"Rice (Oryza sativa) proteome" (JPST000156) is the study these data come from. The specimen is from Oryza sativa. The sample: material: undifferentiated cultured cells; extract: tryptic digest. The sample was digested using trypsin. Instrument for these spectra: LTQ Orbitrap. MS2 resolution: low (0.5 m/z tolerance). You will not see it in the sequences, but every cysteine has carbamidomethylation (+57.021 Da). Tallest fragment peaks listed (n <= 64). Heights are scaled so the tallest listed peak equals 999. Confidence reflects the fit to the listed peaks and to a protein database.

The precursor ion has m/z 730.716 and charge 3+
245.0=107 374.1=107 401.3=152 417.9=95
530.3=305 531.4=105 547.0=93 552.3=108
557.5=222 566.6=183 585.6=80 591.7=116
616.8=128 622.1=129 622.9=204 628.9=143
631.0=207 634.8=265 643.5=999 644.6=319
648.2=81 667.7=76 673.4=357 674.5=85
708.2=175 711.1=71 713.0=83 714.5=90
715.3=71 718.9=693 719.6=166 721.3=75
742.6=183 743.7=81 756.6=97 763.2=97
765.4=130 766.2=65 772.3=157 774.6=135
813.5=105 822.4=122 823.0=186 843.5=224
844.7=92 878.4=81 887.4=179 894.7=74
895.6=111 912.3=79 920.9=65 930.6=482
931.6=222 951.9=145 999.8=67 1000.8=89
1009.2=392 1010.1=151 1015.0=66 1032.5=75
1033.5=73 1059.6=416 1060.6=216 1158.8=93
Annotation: 401.3 y_3, 530.3 y_4, 643.5 y_5, 742.6 y_6, 843.5 y_7, 930.6 y_8, 1059.6 y_9, 1158.8 y_10, 708.2 y_12^2, 772.3 y_13^2, 1009.2 y_17^2, 648.2 b_5, 1032.5 b_8, 566.6 b_9^2, 631.0 b_10^2, 774.6 b_13^2, 895.6 b_15^2, 557.5 b_9-18^2, 622.1 b_10-18^2, 765.4 b_13-18^2, 887.4 b_7-17 or y_15^2, 951.9 b_16^2 or y_16^2, 531.4 y_4 M+1, 644.6 y_5 M+1, 743.7 y_6 M+1, 844.7 y_7 M+1, 931.6 y_8 M+1, 1060.6 y_9 M+1
Interpretation: [Acetyl]-MDEETQKKVESTVLEILR
ID confidence: almost certain
Modified residues: acetylation on the N-terminus
Molecular formula: C93H160N24O34S
Intensity explained: 57%
Bonds covered: 11 of 17
Neutral mass: 2189.126 Da
Residues whose order the peaks leave open: D2-T5, I16-R18